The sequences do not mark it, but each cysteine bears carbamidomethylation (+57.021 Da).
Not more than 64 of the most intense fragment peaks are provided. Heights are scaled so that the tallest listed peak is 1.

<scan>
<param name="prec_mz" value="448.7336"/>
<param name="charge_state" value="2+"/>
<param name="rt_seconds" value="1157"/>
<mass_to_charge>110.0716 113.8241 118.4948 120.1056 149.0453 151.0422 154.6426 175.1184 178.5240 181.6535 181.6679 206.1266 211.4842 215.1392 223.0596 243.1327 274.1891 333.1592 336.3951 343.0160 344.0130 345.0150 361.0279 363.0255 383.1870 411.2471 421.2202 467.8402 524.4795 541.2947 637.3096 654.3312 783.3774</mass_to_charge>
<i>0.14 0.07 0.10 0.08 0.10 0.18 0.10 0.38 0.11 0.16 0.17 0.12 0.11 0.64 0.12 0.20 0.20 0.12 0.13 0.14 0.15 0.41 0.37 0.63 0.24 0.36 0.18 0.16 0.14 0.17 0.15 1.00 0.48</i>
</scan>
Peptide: LENEHVR
Confidence: confident
Lower-ranked matches: none found
Mods: none | Theoretical neutral mass: 895.4512 Da | Precursor error: +1.6 ppm | Intensity explained: 48% | Cleavages seen: 5 of 6 | Taxon: Mycobacterium tuberculosis | Stretches of unproven order: N3-E4
Peak labels: H immonium = 110.07; y1 = 175.12; a2 = 215.14; b2 = 243.13; y2 = 274.19; y6-H2O++ = 383.19; y3 = 411.25; y5-NH3 = 637.31; y5 = 654.33; y6 = 783.38

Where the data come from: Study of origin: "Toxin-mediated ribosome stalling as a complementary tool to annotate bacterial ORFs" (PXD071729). The sample originates from Mycobacterium tuberculosis H37Rv. Enzyme used for proteolysis: trypsin. For these measurements the instrument was Orbitrap Eclipse.